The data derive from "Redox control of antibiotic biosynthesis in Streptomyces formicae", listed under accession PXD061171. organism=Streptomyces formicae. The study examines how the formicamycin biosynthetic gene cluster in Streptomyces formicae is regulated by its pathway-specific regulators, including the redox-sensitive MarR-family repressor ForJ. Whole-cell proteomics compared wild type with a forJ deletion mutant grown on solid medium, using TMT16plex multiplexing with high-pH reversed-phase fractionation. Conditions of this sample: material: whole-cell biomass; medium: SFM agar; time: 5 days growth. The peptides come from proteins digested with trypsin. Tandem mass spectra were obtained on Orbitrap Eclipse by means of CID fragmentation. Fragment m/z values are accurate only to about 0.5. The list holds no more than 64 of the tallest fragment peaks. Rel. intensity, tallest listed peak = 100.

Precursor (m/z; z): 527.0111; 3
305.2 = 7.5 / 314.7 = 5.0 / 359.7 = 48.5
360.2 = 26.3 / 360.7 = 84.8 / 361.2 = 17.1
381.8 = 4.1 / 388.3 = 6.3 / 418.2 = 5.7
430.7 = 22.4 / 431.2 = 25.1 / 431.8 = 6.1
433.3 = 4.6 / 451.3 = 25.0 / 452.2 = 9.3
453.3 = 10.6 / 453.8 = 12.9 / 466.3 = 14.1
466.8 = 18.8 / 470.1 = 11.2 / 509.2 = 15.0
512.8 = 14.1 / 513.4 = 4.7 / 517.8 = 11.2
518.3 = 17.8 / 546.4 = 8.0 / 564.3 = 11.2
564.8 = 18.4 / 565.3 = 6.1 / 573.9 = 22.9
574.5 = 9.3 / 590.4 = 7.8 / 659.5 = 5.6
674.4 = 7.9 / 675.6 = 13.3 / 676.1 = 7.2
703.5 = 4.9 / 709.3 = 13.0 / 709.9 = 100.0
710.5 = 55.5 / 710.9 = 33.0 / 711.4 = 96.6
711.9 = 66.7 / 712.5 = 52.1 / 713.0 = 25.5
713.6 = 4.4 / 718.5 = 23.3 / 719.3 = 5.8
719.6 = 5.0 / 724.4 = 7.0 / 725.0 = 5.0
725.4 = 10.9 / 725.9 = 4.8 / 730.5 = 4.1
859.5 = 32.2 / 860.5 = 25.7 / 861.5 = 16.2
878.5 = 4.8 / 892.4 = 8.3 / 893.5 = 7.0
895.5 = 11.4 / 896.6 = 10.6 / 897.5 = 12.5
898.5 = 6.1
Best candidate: [TMTpro]-QIIAELRK[TMTpro]
Certainty: 0.99
PTMs: a TMTpro tag on the N-terminus and a TMTpro tag on K8; Chemical formula: C59[13C]14H129N15[15N]4O18; Monoisotopic mass: 1578.0114 Da; Mass error: +0.0 ppm; Explained intensity: 21%; Bond coverage: 6 of 7; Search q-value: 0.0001; Taxon: Streptomyces formicae; Observed mass: 1578.011 Da; Residues the ladder does not order: L6-R7
Peak annotations: 360.7 y3 2+; 430.7 b5 2+; 451.3 y1; 452.2 y1 iso1; 517.8 y6 2+; 518.3 a2; 546.4 b2; 573.9 y7 2+; 590.4 y2-NH3; 659.5 b3; 703.5 y3-NH3; 730.5 b4; 859.5 b5